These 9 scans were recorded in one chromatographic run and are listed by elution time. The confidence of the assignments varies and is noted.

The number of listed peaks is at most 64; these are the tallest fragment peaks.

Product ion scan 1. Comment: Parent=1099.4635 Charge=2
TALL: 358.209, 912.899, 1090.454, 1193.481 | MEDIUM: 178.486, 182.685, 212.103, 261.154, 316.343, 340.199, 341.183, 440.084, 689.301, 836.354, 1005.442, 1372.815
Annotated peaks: y18^2 (912.90); y3 (358.21); precursor-18^2 (1090.45); b12 (1193.48); b8 (836.35); y3-17 (341.18); y10 (1005.44); y6 (689.30); y3-18 (340.20); y2 (261.15); internal-PN (212.10)
Possible peptides:
1) SGNDPLDHQGGDSSAASEDPNK (90%)
Precursor error: -1.4 ppm

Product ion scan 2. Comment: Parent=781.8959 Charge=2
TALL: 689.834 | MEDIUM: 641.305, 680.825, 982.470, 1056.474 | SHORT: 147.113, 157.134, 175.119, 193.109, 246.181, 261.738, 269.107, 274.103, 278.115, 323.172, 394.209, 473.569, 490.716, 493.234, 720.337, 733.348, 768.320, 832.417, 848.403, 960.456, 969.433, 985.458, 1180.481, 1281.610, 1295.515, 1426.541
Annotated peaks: y13^2 (689.83); y12^2 (641.31); y13-18^2 (680.83); y9 (985.46); y12 (1281.61); y8 (848.40); y7 (720.34); internal-PPQ (323.17); y1 (175.12); a2 (157.13); internal-PPQA (394.21); y9^2 (493.23)
Possible peptides:
1) AIPPQAHQGGASWSR (90%)
Precursor error: +1.5 ppm

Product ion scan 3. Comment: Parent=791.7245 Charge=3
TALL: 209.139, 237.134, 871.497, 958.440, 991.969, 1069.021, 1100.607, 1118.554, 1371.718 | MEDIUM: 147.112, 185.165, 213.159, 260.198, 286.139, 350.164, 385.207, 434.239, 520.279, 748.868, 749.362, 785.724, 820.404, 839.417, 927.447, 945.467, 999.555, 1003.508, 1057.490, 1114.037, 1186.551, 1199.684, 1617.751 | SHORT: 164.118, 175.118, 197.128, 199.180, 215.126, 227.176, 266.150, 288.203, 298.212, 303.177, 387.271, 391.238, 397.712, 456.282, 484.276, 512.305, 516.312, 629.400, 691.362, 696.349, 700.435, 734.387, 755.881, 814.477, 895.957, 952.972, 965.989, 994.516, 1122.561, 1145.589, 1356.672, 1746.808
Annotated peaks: y18^2 (1069.02); a2 (209.14); y19^2 (1118.55); b2 (237.13); y17^2 (1003.51); precursor-18^3 (785.72); b3-18 (350.16); y14^2 (839.42); y16^2 (952.97); y1 (175.12); y2 (288.20); y15^2 (895.96); b6 (696.35)
Possible peptides:
1) HVMTNLGEKLTDEEVEEMIR (80%)

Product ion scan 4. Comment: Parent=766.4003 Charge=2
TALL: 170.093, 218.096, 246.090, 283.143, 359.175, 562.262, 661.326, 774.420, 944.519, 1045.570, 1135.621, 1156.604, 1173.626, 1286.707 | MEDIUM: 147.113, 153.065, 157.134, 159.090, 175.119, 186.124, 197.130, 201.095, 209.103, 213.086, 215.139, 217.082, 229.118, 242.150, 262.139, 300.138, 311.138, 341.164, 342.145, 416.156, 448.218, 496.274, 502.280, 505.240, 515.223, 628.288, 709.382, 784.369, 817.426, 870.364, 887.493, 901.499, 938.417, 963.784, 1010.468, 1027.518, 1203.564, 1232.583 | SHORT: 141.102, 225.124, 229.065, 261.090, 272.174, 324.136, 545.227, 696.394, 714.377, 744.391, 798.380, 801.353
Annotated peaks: y10 (1045.57); y5 (562.26); b2 (246.09); y11 (1173.63); y9 (944.52); b3 (359.18); a2 (218.10); y11-17 (1156.60); y12 (1286.71); y6 (661.33); y7 (774.42); y4 (505.24); y1 (147.11); immonium W (159.09); y2 (262.14); internal-LQ (242.15); y8 (887.49); b3-18 (341.16); y3 (448.22); internal-GGWD (416.16); y13^2 (709.38); b3-17 (342.15); b2-17 (229.07)
Possible peptides:
1) NMLQTGLIVGGWDK (99%)
Precursor error: -0.3 ppm

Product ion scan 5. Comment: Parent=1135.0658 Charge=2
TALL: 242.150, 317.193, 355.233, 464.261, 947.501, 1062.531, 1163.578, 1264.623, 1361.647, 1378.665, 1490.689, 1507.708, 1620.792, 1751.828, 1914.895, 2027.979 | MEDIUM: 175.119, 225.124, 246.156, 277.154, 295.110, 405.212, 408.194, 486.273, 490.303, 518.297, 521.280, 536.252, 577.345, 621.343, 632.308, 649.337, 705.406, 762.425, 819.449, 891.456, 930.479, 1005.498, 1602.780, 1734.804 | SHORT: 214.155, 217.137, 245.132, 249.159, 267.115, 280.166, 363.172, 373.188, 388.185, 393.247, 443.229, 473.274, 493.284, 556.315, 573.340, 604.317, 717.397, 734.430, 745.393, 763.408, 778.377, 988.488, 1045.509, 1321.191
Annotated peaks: y13 (1507.71); y12 (1378.67); y14 (1620.79); y15 (1751.83); b2 (242.15); b3 (355.23); y10 (1163.58); y11 (1264.62); y16 (1914.90); y8 (947.50); y4 (464.26); y3 (317.19); y9 (1062.53); y17 (2027.98); y13-17 (1490.69); y12-17 (1361.65); y14-18 (1602.78); y7 (819.45); y5 (577.35); internal-LYM (408.19); y2 (246.16); b5 (649.34); y15-17 (1734.80); y1 (175.12); b4 (518.30); y6 (705.41); internal-LY (277.15); internal-QLY (405.21); internal-QLYM (536.25); internal-LYML (521.28); a4 (490.30); b5-17 (632.31); b2-17 (225.12); b6 (762.43); y8-17 (930.48); b8 (1005.50); internal-YM (295.11); a5 (621.34); b7 (891.46); internal-ML (245.13); a2 (214.16); internal-LY-28 (249.16); internal-ML-28 (217.14); y9-17 (1045.51); b8-17 (988.49); a6 (734.43); b6-17 (745.39); internal-YM-28 (267.12)
Possible peptides:
1) LQLYMLENTTDQNQLFAAR (99%)
Precursor error: -1.7 ppm

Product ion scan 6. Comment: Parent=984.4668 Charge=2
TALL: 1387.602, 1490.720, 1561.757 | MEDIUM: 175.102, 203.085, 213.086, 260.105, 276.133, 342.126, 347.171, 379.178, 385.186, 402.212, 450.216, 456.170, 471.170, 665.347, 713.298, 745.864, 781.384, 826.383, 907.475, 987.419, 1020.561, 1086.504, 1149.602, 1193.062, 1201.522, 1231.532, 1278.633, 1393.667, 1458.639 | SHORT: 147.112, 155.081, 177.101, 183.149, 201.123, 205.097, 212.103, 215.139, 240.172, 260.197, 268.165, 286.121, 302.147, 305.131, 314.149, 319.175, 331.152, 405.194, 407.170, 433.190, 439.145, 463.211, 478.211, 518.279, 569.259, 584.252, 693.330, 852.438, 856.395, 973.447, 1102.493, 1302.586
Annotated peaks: y12 (1490.72); y13 (1561.76); a4 (379.18); y12^2 (745.86); internal-AGFA (347.17); b3 (260.11); internal-AGF (276.13); b2 (203.09); y7 (907.48); y10 (1278.63); y8 (1020.56); a5 (450.22); y13^2 (781.38); y11 (1393.67); internal-PDE (342.13); y5 (665.35); y9 (1149.60); internal-PDEE (471.17); internal-PDEEIE (713.30); internal-PD (213.09); b4 (407.17); internal-PDEEI (584.25); b5 (478.21); y4 (518.28); internal-GF-28 (177.10); y1 (147.11); internal-GF (205.10); y2 (260.20)
Possible peptides:
1) MAGFAPDEEIELFEEIK (99%)
Precursor error: -2.2 ppm
Another precursor seems to contribute: LEGPIAWDVMYNFEQR (2+, m/z 984.47): y5 (693.33); y6 (856.40); y8 (1086.50); y9 (1201.52); y10 (1387.60); y11 (1458.64)

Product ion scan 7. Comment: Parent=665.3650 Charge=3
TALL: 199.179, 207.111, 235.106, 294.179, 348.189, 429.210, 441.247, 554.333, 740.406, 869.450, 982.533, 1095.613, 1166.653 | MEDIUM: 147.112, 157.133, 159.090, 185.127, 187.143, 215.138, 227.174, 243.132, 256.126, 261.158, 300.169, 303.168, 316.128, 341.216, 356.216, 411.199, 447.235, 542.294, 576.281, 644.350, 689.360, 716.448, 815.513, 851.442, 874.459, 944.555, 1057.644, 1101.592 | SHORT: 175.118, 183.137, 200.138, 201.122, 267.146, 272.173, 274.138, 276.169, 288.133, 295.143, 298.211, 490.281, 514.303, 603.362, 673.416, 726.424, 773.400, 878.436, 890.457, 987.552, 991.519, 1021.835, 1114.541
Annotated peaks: none
Possible peptides: none found

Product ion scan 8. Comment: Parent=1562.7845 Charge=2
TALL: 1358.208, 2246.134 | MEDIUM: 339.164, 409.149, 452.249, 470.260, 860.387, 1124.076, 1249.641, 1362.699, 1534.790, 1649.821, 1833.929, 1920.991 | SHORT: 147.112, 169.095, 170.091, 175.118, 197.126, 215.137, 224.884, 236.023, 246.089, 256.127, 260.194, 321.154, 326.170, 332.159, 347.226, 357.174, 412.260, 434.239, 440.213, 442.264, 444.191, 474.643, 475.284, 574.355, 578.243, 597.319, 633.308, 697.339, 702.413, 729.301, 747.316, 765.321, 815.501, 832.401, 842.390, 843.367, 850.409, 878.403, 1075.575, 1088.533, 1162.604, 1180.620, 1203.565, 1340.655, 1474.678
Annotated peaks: none
Possible peptides: not identified

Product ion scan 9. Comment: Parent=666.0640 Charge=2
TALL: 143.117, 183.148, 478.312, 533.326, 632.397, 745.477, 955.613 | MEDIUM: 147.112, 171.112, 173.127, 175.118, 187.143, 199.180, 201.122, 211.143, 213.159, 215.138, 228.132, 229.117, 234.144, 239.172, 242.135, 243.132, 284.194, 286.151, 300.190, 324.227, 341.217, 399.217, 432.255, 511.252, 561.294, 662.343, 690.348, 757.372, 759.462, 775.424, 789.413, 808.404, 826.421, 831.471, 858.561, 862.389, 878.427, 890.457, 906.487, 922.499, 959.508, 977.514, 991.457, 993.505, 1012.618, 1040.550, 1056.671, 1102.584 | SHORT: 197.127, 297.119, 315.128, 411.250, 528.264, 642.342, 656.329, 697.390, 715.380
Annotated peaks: none
Possible peptides: none found

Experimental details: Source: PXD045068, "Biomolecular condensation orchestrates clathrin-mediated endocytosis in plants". The sample is from Arabidopsis thaliana. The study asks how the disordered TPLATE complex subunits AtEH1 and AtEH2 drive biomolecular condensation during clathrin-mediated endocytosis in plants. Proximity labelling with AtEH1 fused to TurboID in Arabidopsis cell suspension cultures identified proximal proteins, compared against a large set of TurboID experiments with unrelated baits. Experimental condition: strain: PSB-D; material: cell suspension culture. Peptides were produced with trypsin as the protease. Acquisition instrument: Q Exactive.